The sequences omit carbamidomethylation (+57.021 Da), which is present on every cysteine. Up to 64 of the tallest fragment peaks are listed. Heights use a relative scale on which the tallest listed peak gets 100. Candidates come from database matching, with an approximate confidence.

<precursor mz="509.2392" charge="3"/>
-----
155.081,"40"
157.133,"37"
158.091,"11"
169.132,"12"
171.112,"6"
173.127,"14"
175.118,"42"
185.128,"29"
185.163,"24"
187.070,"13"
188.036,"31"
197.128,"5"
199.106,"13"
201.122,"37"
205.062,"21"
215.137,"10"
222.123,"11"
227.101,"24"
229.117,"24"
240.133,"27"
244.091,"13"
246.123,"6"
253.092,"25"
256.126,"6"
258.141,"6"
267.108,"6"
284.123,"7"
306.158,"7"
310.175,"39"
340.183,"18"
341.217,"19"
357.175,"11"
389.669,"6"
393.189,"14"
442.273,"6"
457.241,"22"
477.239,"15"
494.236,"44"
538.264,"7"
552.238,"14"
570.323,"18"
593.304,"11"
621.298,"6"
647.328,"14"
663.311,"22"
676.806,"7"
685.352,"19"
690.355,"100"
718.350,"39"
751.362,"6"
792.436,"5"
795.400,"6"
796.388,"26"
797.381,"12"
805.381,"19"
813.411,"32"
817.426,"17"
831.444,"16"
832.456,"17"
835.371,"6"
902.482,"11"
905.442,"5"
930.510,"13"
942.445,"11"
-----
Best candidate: PEDLEHDPVTSMR
Chance of being right: 0.98
Mass error: +5.2 ppm | Explained intensity: 26% | Bond coverage: 9 of 12 | Specificity: one end was not made by the enzyme | Stretches of unproven order: P1-E2, D3-E5
Peaks accounted for:
-----
155.081,"40" = unknown
157.133,"37" = unknown
158.091,"11" = y1-NH3
169.132,"12" = unknown
171.112,"6" = unknown
173.127,"14" = unknown
175.118,"42" = y1
185.128,"29" = unknown
185.163,"24" = unknown
187.070,"13" = unknown
188.036,"31" = unknown
197.128,"5" = unknown
199.106,"13" = a2
201.122,"37" = unknown
205.062,"21" = unknown
215.137,"10" = unknown
222.123,"11" = unknown
227.101,"24" = b2
229.117,"24" = unknown
240.133,"27" = unknown
244.091,"13" = unknown
246.123,"6" = unknown
253.092,"25" = unknown
256.126,"6" = unknown
258.141,"6" = unknown
267.108,"6" = unknown
284.123,"7" = unknown
306.158,"7" = y2
310.175,"39" = unknown
340.183,"18" = unknown
341.217,"19" = unknown
357.175,"11" = unknown
389.669,"6" = unknown
393.189,"14" = y3
442.273,"6" = unknown
457.241,"22" = unknown
477.239,"15" = unknown
494.236,"44" = y4
538.264,"7" = unknown
552.238,"14" = unknown
570.323,"18" = unknown
593.304,"11" = y5
621.298,"6" = unknown
647.328,"14" = unknown
663.311,"22" = unknown
676.806,"7" = unknown
685.352,"19" = unknown
690.355,"100" = y6
718.350,"39" = unknown
751.362,"6" = unknown
792.436,"5" = unknown
795.400,"6" = unknown
796.388,"26" = unknown
797.381,"12" = unknown
805.381,"19" = y7
813.411,"32" = unknown
817.426,"17" = unknown
831.444,"16" = unknown
832.456,"17" = unknown
835.371,"6" = unknown
902.482,"11" = unknown
905.442,"5" = unknown
930.510,"13" = unknown
942.445,"11" = y8
-----

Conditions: Digest: trypsin. Precursors were fragmented using HCD; instrument: Q Exactive.